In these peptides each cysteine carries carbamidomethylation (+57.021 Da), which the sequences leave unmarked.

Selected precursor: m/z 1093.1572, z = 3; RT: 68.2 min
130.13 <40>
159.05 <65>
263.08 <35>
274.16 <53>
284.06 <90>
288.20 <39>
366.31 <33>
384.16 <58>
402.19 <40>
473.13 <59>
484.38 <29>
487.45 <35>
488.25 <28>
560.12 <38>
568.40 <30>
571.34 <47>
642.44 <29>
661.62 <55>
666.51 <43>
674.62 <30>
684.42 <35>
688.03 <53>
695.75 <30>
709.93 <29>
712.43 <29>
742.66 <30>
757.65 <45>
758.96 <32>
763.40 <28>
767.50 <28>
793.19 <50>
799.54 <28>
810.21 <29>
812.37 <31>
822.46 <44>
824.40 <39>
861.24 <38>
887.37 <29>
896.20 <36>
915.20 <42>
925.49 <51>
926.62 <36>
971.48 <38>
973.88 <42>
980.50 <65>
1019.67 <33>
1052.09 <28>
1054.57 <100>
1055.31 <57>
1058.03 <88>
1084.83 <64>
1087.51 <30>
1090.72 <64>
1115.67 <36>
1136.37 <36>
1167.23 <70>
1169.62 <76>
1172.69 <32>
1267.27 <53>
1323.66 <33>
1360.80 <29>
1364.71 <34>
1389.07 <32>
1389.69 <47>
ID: WNTVMLAQSDQKYVVCNADEGDSGTFADR
Probability: 0.90
Modifications: only the fixed ones
Matched intensity: 26%
Neutral mass: 3276.450 Da
Peaks accounted for: y10 1054.57, y11 1169.62, Imm-W 159.05, b18(2+) 1055.31, y23(2+) 1267.27, y9 925.49, y6 666.51, b3 402.19, y9 M+1 926.62, b17(2+) 1019.67, y24(2+) 1323.66, y25(2+) 1389.07, precursor-H2O(3+) 1087.51, b4-NH3 484.38, b7-NH3 799.54

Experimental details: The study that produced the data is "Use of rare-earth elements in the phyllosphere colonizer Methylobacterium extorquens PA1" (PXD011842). Sample organism: Methylorubrum extorquens PA1. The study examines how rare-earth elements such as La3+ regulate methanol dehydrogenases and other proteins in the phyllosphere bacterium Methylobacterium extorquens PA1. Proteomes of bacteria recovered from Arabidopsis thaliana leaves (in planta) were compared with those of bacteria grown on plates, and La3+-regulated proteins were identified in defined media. Recorded for this sample: strain: PA1; material: bacterial cells. Protease for the digest: trypsin. Instrument = Orbitrap Fusion; fragmentation = HCD. Fragment m/z values are accurate only to about 0.5.